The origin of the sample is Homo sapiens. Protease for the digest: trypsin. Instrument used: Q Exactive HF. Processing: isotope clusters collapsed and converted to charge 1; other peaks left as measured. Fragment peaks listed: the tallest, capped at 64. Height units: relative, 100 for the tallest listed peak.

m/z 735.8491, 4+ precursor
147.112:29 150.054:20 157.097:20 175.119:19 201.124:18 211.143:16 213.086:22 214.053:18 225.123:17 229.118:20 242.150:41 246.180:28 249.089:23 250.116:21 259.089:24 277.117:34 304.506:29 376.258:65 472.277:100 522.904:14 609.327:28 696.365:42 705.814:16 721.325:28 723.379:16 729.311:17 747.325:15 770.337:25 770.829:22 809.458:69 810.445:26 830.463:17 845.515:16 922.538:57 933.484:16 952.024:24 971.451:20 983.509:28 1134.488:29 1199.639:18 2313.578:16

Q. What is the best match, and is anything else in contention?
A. TM[Oxidation]ETLHLEYFEEAMNYLLSHPEVK (0.99)

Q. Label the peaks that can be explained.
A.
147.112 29 y1+
150.054 20 ?
157.097 20 ?
175.119 19 ?
201.124 18 LS internal
211.143 16 ?
213.086 22 ?
214.053 18 ?
225.123 17 ?
229.118 20 EV internal
242.150 41 ?
246.180 28 y2+
249.089 23 b2+
250.116 21 ?
259.089 24 ?
277.117 34 FE internal
304.506 29 ?
376.258 65 ?
472.277 100 y4+
522.904 14 ?
609.327 28 y5+
696.365 42 y6+
705.814 16 b11++
721.325 28 ?
723.379 16 ?
729.311 17 b6+
747.325 15 ?
770.337 25 b12++
770.829 22 ?
809.458 69 y7+
810.445 26 ?
830.463 17 ?
845.515 16 ?
922.538 57 y8+
933.484 16 ?
952.024 24 ?
971.451 20 b8+
983.509 28 ?
1134.488 29 ?
1199.639 18 y10+
2313.578 16 ?

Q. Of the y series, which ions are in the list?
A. y1, y2, y4, y5, y6, y7, y8 and y10.